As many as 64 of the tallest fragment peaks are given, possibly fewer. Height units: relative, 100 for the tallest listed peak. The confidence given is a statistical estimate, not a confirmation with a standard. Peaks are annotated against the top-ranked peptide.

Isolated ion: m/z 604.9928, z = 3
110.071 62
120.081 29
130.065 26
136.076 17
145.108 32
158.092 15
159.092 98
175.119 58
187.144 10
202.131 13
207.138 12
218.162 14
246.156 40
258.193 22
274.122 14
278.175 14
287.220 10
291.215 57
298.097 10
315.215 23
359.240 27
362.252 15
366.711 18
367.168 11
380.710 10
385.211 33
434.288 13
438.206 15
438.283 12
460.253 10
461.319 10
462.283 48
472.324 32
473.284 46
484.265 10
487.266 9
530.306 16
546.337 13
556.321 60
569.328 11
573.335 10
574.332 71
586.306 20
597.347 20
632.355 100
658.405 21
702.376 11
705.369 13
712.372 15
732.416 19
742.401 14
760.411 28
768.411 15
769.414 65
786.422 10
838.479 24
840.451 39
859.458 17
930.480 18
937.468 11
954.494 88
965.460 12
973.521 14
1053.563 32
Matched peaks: {"imm H": 110.07, "intact tag": 145.11, "y1-NH3": 158.09, "imm W": 159.09, "y1": 175.12, "a1": 218.16, "b1": 246.16, "int(C[+57.0215]L)": 274.12, "int(HC[+57.0215])": 298.10, "b2": 359.24, "y6++": 385.21, "y4": 472.32, "b3": 473.28, "a4": 546.34, "b4-H2O": 556.32, "b4": 574.33, "y5": 632.36, "a5": 732.42, "b5-H2O": 742.40, "b5": 760.41, "y6": 769.41, "y7": 840.45, "y8-NH3": 937.47, "y8": 954.49, "b7": 973.52, "y9": 1053.56}
Possible identities:
1. [+144.1021]-TLNTWVNAHC[+57.0215]LLAR, confident
Calculated monoisotopic mass: 1811.9587 Da
Cleavages seen: 11 of 13
From protein: Spermatogenesis associated 31 subfamily E member 1 (Spata31e1, A0A1Y7VN40)
Protein's organism: Mus musculus

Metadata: The biological material was derived from Mus musculus. Recorded for this sample: material: sperm; itraq mix: Cmtm4 knockout and wild type. Protein digestion was performed with trypsin. Source instrument: Q Exactive.